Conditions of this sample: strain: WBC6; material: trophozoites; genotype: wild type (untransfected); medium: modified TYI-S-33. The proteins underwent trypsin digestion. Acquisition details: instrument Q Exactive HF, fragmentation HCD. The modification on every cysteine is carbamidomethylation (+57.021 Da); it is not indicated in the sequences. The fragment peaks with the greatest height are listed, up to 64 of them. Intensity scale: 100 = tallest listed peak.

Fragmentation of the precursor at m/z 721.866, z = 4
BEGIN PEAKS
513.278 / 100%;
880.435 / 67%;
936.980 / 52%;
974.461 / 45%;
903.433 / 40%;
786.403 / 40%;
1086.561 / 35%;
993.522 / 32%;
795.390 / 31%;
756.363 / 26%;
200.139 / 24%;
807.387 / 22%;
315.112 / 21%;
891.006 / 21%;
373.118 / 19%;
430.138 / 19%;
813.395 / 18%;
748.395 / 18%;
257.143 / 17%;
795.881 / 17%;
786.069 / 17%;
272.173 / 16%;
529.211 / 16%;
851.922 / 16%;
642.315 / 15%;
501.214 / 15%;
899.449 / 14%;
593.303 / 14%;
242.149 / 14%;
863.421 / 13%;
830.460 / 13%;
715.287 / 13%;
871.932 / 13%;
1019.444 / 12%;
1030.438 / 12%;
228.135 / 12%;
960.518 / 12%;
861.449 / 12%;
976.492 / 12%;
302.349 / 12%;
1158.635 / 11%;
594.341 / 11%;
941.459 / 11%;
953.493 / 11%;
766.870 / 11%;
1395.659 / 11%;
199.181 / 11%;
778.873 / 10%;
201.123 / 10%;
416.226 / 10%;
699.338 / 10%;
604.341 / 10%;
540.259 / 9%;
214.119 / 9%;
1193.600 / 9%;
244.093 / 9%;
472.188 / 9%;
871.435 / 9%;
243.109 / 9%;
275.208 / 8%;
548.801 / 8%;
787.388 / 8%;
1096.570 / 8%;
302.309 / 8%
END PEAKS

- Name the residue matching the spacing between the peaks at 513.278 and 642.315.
  The step is 129.037; glutamate (E) has residue mass 129.043 and matches it.

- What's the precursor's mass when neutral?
  In daltons, 2883.435, from (m/z − 1.00728) × 4.

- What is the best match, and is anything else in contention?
  AIGPCDVWLLGIGHNGHIAFNEPGSPR
Conf.: 0.99

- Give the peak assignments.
  513.278 -> y5 | 880.435 -> y17++ | 936.980 -> y18++ | 974.461 -> y9 | 903.433 -> y8 | 1086.561 -> y20++ | 993.522 -> y19++ | 795.390 -> y15++ | 756.363 -> y7 | 315.112 -> GPC internal | 373.118 -> PCD internal | 430.138 -> GPCD internal | 257.143 -> y5++ | 272.173 -> y2 | 851.922 -> y16++ | 642.315 -> y6 | 899.449 -> b17++ | 242.149 -> b3 | 871.932 -> y17-NH3++ | 228.135 -> GIG internal | 766.870 -> y14++ | 1395.659 -> y13 | 416.226 -> y4 | 1193.600 -> y22++ | 244.093 -> NE internal | 472.188 -> PCDV internal | 871.435 -> y17-H2O++

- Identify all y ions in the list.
  y2, y4, y5, y6, y7, y8, y9, y13, y14, y15, y16, y17, y18, y19, y20 and y22.

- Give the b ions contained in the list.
  b3 and b17.